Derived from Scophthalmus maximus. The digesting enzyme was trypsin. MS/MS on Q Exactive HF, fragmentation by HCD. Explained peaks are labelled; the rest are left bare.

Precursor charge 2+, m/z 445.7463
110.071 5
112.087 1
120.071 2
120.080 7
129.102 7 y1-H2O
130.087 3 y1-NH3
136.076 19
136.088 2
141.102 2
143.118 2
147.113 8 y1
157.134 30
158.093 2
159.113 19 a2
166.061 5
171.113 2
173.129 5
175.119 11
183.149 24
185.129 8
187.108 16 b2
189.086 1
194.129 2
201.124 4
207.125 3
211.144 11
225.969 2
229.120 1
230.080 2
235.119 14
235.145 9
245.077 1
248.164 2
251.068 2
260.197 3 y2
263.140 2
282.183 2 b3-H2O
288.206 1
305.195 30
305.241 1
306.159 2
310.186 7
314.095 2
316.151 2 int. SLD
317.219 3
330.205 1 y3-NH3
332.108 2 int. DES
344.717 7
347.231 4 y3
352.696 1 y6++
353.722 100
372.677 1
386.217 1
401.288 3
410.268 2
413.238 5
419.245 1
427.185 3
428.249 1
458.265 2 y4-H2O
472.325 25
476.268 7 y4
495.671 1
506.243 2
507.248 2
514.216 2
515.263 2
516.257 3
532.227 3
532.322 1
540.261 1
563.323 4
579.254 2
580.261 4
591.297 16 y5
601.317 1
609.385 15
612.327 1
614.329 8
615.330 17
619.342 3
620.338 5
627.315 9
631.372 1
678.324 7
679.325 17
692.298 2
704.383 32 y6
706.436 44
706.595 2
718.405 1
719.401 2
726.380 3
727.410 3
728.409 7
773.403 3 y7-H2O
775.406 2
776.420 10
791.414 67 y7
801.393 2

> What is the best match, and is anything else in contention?
VSLDESIK
Confidence: secure, 99%

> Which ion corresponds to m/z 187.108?
m/z 187.108 is identified as b2, representing the first 2 residues (VS), charge 1+.

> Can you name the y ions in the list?
y1, y2, y3, y4, y5, y6 and y7.

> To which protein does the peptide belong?
Plectin b (LOC118310757, A0A8D3DLZ8), residues 4763 to 4770 (other genes whose proteins hold it: 1).